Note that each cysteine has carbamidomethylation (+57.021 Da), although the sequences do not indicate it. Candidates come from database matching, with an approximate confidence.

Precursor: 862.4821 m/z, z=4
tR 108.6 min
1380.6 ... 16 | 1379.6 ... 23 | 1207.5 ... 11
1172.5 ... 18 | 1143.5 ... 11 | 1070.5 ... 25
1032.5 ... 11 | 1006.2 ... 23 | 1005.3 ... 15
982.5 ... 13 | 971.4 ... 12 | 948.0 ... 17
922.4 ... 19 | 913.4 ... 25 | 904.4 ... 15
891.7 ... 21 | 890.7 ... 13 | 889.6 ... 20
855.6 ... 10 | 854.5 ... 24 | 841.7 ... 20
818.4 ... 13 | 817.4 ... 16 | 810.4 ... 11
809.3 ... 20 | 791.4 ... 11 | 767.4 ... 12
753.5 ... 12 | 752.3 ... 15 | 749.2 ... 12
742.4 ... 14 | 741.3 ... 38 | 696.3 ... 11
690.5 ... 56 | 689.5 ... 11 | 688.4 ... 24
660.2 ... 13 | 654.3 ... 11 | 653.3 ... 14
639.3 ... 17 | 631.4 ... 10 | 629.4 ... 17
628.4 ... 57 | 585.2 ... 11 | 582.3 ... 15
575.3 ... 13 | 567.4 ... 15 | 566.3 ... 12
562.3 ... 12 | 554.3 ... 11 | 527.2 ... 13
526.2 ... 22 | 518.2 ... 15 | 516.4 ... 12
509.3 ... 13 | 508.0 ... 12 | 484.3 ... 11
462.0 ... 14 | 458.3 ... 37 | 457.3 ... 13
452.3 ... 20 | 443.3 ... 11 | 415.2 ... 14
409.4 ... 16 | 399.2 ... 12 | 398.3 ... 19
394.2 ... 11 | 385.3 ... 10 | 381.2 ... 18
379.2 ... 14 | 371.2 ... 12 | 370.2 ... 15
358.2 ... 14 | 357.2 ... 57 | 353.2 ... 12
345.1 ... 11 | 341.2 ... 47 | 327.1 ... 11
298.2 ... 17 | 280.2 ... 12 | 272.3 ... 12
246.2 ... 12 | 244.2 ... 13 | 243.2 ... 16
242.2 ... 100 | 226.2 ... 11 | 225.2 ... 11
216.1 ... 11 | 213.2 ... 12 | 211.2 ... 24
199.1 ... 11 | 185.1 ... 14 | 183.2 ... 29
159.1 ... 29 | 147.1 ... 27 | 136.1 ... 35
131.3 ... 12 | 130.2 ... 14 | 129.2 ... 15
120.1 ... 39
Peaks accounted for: 147.1 y1, 357.2 y3, 458.3 y4, 628.4 y6, 741.3 y7, 854.5 y8, 982.5 y9, 690.5 y13++, 889.6 y17++, 242.2 b2, 341.2 b3, 509.3 b5, 566.3 b6, 653.3 b7, 752.3 b8, 922.4 b10, 791.4 b9-H2O, 136.1 imm(Y), 159.1 imm(W), 358.2 y3 iso1, 629.4 y6 iso1, 742.4 y7 iso1, 855.6 y8 iso1
Sequence: LQVPAGSVGIGGAQTGIYPLSTPGGWQLIGLTPLK (0.99)
Chemical formula: C159H256N40O45 | Calculated monoisotopic mass: 3445.8973 Da | Precursor mass error: +0.6 ppm | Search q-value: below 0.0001

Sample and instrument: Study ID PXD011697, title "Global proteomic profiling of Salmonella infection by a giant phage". Biological source: Salmonella phage SPN3US. Enzymatic digestion was performed using trypsin. Spectra from Orbitrap Fusion Lumos. Fragments were measured at unit resolution, so match them within 0.5 m/z.